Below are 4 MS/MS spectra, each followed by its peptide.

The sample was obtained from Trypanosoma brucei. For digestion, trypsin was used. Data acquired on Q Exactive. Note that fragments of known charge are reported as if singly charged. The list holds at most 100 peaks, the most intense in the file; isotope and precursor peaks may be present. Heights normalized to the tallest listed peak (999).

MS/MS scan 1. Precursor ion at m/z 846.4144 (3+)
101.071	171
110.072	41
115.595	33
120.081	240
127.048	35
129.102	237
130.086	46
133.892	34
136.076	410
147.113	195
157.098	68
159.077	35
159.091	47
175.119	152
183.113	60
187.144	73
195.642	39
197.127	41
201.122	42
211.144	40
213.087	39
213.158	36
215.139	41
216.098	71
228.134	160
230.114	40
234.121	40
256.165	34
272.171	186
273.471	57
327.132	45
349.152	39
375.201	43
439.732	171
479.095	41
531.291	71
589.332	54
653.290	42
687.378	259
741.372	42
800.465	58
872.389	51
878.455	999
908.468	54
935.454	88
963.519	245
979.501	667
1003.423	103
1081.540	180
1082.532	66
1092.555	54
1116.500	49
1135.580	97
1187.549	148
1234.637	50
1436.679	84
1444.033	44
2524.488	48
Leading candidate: SGQYEHIGMLAGGTGVTPMYQIAR
How sure: 0.90
Lower-ranked matches: none
Precursor error: +0.4 ppm | Share of listed intensity explained: 54% | Backbone bonds with an ion: 7 of 23 | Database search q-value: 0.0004 | Organism: Trypanosoma brucei
Marked peaks:
mz,ion
101.07,imm Q
110.07,imm H
127.05,b2-H2O
129.10,int. GV-CO
136.08,imm Y
157.10,int. GV
159.08,int. GT
175.12,y1
183.11,int. VT-H2O
201.12,int. VT
216.10,int. GGT
349.15,int. GQY
439.73,y7++
872.39,b8
878.46,y7
979.50,y8
1003.42,b9
1135.58,y10
1187.55,b11

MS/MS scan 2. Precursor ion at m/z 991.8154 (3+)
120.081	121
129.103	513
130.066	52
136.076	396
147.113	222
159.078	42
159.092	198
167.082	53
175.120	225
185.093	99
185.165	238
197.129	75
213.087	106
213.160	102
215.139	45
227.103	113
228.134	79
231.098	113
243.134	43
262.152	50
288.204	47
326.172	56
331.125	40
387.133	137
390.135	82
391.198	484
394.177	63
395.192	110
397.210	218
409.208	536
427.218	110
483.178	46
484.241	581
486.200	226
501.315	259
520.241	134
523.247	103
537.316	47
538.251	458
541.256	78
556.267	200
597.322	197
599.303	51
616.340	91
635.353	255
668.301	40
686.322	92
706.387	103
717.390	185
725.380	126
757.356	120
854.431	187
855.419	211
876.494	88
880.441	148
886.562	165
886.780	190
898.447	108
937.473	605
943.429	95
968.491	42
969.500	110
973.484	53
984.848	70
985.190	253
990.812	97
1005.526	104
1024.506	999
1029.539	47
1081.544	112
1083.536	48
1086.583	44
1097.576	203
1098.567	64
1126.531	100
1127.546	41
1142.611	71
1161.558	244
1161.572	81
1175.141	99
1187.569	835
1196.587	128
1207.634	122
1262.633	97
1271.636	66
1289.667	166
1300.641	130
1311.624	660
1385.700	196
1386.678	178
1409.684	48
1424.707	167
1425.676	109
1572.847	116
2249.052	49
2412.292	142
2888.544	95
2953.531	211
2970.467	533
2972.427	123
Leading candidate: IVPEC[+57.0215]VSIAWSADGSTLYSGYTDNVIR
How sure: 0.90
Lower-ranked matches: none
Precursor error: +0.6 ppm | Share of listed intensity explained: 29% | Backbone bonds with an ion: 11 of 26 | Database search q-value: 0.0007 | Organism: Trypanosoma brucei
Marked peaks:
mz,ion
136.08,imm Y
159.09,imm W
175.12,y1
185.17,a2
213.16,b2
288.20,y2
326.17,int. VPE
331.13,int. TDN
387.13,int. PEC[+57.0215]
486.20,int. VPEC[+57.0215]
501.32,y4
616.34,y5
686.32,int. PEC[+57.0215]VSI
717.39,y6
937.47,y8
969.50,b9
1024.51,y9
1187.57,y10
1300.64,y11

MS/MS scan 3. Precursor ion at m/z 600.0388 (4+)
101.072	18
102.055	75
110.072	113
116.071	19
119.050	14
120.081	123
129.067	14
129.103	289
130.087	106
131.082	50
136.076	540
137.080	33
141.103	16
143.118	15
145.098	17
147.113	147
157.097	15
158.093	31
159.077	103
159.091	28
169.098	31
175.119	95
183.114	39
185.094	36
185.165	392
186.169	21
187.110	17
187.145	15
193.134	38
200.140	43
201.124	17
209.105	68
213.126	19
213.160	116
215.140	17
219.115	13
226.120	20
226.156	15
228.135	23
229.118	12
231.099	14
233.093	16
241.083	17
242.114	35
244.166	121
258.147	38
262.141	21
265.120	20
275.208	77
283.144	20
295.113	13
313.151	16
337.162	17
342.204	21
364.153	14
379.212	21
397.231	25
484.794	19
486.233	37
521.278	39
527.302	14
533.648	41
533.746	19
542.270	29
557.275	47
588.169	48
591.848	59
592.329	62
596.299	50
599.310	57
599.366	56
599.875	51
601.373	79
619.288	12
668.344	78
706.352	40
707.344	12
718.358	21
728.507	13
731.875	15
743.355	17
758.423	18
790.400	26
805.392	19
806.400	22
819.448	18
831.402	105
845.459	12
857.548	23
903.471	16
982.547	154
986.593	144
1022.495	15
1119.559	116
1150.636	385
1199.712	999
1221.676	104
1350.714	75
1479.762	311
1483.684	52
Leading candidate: SAVPSGASTGVYEAC[+57.0215]ELRDGDKK
How sure: 0.90
Lower-ranked matches: none
Precursor error: -0.7 ppm | Share of listed intensity explained: 23% | Backbone bonds with an ion: 6 of 22 | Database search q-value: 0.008 | Organism: Trypanosoma brucei
Marked peaks:
mz,ion
102.06,imm E
129.10,y1-H2O
130.09,y1-NH3
131.08,a2
136.08,imm Y
137.08,imm Y 13C
147.11,y1
159.08,b2
187.11,y3-NH3++
258.15,b3
275.21,y2
596.30,y10++
1483.68,y12

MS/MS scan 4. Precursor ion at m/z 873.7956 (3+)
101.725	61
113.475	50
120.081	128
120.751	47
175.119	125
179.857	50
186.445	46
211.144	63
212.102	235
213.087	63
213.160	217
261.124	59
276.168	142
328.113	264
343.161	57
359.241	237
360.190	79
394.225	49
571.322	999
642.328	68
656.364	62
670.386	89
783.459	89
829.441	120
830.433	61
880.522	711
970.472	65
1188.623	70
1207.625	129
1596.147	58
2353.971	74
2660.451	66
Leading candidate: VLLSVC[+57.0215]SLLTDPNPDDPLVPDIAR
How sure: 0.90
Lower-ranked matches: none
Precursor error: +0.9 ppm | Share of listed intensity explained: 70% | Backbone bonds with an ion: 8 of 23 | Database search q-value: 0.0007 | Organism: Trypanosoma brucei
Marked peaks:
mz,ion
175.12,y1
211.14,int. PL
212.10,int. PN
213.09,int. DP
213.16,b2
328.11,int. PDD
359.24,y3
571.32,y5
670.39,y6
783.46,y7
880.52,y8
1207.63,y11